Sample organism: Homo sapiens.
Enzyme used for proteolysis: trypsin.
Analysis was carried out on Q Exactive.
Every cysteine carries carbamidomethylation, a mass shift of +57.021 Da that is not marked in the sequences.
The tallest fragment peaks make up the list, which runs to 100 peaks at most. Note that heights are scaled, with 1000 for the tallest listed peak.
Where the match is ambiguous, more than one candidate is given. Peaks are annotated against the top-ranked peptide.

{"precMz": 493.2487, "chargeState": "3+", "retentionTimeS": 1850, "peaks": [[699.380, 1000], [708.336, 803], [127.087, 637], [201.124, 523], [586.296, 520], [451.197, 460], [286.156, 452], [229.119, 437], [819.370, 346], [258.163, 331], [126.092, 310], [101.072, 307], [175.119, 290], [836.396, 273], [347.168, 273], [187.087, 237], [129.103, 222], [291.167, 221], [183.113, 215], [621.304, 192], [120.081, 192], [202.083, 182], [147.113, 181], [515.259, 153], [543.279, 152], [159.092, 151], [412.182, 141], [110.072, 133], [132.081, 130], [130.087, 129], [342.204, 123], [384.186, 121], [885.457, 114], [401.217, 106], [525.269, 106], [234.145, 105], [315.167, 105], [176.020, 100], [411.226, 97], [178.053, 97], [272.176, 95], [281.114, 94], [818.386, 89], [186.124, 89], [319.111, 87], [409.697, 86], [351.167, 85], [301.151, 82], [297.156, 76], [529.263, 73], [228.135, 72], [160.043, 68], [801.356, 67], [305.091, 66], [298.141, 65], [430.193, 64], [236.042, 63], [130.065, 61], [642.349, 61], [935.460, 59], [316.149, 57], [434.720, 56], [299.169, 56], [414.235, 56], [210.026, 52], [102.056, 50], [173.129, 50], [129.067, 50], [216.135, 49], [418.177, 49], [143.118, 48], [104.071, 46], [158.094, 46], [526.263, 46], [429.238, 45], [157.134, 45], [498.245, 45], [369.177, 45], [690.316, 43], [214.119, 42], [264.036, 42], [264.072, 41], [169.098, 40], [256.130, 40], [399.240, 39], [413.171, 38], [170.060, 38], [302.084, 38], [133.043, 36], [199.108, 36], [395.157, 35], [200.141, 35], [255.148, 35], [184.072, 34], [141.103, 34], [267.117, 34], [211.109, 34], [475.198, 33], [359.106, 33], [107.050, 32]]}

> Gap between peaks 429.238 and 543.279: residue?
The peaks are 114.041 apart, matching asparagine (N) with residue mass 114.043.

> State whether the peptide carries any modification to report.
Yes. Mods: acetylation on K9.

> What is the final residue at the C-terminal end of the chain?
Lysine (K).

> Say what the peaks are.
708.336 (y6); 201.124 (a2); 451.197 (y4); 229.119 (b2); 819.370 (y7-NH3); 126.092 (immonium K(ac)-NH3); 101.072 (immonium Q); 836.396 (y7); 129.103 (y1-H2O); 291.167 (y3); 621.304 (y5); 147.113 (y1); 543.279 (b5); 130.087 (y1-NH3); 342.204 (b3); 525.269 (b5-H2O); 234.145 (y2); 315.167 (internal LSN); 411.226 (b4-H2O); 818.386 (y7-H2O); 409.697 (y7-H2O++); 301.151 (internal SNV); 297.156 (internal LSN-H2O); 305.091 (internal CGS); 298.141 (internal DLS-H2O); 430.193 (internal DLSN); 642.349 (b6); 935.460 (y8); 316.149 (internal DLS); 414.235 (internal LSNV); 216.135 (y2-H2O); 418.177 (internal SK[+42.0106]C); 143.118 (immonium K(ac)); 429.238 (b4); 133.043 (immonium C(cam)); 211.109 (b2-H2O); 475.198 (internal SK[+42.0106]CG)

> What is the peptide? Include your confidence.
LDLSNVQSK[+42.0106]CGSK (confidence 90%)